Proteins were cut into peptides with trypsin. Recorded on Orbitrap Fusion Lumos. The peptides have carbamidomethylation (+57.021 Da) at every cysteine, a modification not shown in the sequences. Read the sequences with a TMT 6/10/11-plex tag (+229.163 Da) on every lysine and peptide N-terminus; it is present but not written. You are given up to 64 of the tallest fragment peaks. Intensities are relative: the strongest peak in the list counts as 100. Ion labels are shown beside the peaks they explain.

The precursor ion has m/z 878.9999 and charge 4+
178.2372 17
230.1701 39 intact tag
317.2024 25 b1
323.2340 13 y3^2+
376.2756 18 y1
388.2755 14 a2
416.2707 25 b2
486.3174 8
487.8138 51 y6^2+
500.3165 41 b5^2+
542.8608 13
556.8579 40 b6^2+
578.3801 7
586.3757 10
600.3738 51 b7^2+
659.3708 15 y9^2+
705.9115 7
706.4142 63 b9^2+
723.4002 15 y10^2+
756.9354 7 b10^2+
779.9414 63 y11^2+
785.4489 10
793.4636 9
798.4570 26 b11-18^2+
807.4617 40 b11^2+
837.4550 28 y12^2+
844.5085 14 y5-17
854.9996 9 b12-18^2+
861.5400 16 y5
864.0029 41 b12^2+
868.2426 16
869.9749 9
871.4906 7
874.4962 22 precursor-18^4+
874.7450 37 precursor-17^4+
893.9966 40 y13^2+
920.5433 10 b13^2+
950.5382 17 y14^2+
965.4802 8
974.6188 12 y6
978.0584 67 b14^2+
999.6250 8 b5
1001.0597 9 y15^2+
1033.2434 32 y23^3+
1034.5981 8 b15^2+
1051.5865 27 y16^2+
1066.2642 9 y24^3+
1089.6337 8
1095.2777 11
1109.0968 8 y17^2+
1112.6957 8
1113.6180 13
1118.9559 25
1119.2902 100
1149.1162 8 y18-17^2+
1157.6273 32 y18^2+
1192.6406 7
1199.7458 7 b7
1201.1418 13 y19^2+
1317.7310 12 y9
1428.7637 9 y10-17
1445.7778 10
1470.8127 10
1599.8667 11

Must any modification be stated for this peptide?
No modifications to list.

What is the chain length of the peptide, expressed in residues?
Its length is 25 residues.

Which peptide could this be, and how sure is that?
SVPKEISPDTTLLDLQNNDISELRK (99%)

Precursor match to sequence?
The theoretical value, m/z 878.9999, yields a relative error of 0.0 ppm.

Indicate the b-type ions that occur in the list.
b1, b2, b5, b6, b7, b9, b10, b11, b12, b13, b14 and b15.